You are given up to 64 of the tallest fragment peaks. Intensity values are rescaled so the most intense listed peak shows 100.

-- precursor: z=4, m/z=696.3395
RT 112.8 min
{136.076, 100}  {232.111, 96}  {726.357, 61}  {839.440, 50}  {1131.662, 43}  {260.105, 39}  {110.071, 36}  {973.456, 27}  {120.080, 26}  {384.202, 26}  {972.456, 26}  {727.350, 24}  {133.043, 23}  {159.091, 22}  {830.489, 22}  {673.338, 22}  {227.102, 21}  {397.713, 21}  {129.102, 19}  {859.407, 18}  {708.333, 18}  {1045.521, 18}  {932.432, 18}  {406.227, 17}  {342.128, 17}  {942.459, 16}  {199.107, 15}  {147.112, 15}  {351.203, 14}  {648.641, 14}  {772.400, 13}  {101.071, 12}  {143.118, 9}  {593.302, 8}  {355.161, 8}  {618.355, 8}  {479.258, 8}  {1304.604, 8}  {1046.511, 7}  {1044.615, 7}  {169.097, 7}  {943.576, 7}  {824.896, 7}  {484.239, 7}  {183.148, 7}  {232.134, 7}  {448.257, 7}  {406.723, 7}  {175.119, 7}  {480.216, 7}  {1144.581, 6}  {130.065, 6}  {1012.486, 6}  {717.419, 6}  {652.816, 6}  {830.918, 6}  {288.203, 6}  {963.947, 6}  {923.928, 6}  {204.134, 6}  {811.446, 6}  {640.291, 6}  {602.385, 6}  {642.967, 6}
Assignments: y1 +K = 147.112, y2 +G = 204.134, y3 +F = 351.203, y4 +Q = 479.258, y6 +GH = 673.338, y7 +V = 772.400, y8 +C(cam) = 932.432, y9 +L = 1045.521, y10 +V = 1144.581, y11 +C(cam) = 1304.604, y11++ = 652.816, y15++ = 859.407, y16++ +E = 923.928, y17++ +P = 972.456, y17+++ = 648.641, b3 +FVH = 384.202, b6 +LDN = 726.357, b7 +L = 839.440, y1-H2O = 129.102, y17-NH3++ = 963.947, b6-H2O = 708.333, b18-H2O++ = 1046.511, a7 = 811.446, int. PED = 342.128, int. HLDN = 480.216, int. PEDGLQ = 640.291, Q immonium = 101.071, H immonium = 110.071, F immonium = 120.080, C(cam) immonium = 133.043
Putative IDs:
#1 FVHLDNLPEDGLQC(cam)VLC(cam)VGHQFGK | 99%
Modifications: carbamidomethylation on C14 and carbamidomethylation on C17
Molecular formula: C123H188N34O36S2
Theoretical neutral mass: 2781.3367 Da
Order taken from the database: F1-H3, L4-N6, D10-Q13, G19-H20

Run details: The sample comes from Mus musculus. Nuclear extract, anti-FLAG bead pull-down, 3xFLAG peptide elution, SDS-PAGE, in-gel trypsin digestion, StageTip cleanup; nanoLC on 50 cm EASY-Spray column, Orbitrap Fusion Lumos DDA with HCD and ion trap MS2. The sample: strain: E14 embryonic stem cells; material: nuclear extract; genotype: endogenous N-terminal FLAG-HA-tagged Kat6b; treatment: FLAG affinity purification, bait KAT6B; extract: anti-FLAG pull-down eluate, in-gel trypsin digest. Protein cleavage by trypsin. Acquisition details: instrument Orbitrap Fusion Lumos, fragmentation HCD.